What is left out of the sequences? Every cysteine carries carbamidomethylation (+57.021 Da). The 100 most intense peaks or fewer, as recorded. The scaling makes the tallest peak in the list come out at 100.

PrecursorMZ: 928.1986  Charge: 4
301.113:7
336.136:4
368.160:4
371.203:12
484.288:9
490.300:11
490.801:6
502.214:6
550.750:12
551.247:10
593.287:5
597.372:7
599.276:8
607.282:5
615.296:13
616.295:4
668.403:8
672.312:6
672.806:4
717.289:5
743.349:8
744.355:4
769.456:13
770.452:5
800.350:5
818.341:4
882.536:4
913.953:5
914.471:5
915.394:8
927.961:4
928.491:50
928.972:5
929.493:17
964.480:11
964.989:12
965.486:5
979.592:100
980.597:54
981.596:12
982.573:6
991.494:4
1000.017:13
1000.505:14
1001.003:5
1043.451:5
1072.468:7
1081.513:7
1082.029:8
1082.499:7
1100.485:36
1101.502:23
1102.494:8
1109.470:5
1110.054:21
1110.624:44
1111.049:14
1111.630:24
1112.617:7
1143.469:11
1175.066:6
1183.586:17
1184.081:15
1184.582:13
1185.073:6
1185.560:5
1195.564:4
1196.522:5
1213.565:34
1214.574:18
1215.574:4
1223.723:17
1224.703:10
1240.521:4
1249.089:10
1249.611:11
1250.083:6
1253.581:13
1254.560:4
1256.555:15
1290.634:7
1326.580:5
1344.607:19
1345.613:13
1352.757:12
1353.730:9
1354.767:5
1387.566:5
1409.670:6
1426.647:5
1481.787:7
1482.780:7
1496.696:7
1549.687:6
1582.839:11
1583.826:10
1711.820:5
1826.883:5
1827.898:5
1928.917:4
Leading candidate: KDEEIGAGDQGLMFGYATDETDELMPLTVVLSHK
How sure: confident, 98%
Formula: C161H253N39O57S2
Mass error: +3.1 ppm
Explained intensity: 38%
Observed mass: 3708.765 Da
Peak identities: b11 1100.485, b12 1213.565, y20++ 1110.054, b13 1344.607, b12 isotope 1214.574, y21++ 1183.586, y21++ isotope 1184.081, y18++ 1000.017, b13 isotope 1345.613, y21++ 2nd isotope 1184.582, b5 615.296, b11++ 550.750, y17++ isotope 964.989, y3 371.203, y14 1582.839, y17++ 964.480, b11++ isotope 551.247, y22++ 1249.089, y4 484.288, b7 743.349, b9 915.394, internal GDQ 301.113, y13 1481.787, y13 isotope 1482.780, y19++ 1081.513, y21-NH3++ 1175.066, b6 672.312, b4 502.214, y16++ 913.953, y17++ 2nd isotope 965.486, y16 isotope 1827.898, b12++ 607.282, b10 1043.451, b12-NH3 1196.522, y16 1826.883, b13-H2O 1326.580, y18-NH3++ 991.494, b5 isotope 616.295, internal FGY 368.160, b7 isotope 744.355, b12-H2O 1195.564, b12 2nd isotope 1215.574, internal MFG 336.136

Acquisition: Digested with trypsin. Peptides were fragmented with HCD and the spectra were recorded on Q Exactive HF-X.